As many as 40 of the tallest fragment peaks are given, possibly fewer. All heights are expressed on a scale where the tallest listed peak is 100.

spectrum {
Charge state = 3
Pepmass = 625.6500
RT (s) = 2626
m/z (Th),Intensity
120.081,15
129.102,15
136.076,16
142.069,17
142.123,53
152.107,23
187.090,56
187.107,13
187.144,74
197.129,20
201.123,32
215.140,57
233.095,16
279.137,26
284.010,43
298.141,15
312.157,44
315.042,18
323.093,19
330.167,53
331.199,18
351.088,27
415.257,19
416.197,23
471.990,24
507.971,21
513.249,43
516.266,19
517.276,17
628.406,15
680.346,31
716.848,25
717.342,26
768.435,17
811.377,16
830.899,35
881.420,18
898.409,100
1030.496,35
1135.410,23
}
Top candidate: LTDISVTDPEKYPHM(+15.99)L
Certainty: 0.90
Mods: oxidation on M15; Monoisotopic mass: 1873.9132 Da; Error: +8.0 ppm; Intensity explained: 40%; Cleavages seen: 8 of 15; Taxon: Homo sapiens; Precursor neutral mass: 1873.928 Da
Labelled peaks: 279.137 [y2 +M(+15.99)L], 416.197 [y3 +H], 513.249 [y4 +P], 1030.496 [y8], 716.848 [y12²⁺], 830.899 [y14²⁺ +DI], 881.420 [y15²⁺ +T], 215.140 [b2 +LT], 330.167 [b3 +D], 197.129 [b2-H2O], 312.157 [b3-H2O], 187.144 [a2], 136.076 [Imm-Y]

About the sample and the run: This one is from Homo sapiens. Ions fragmented via HCD.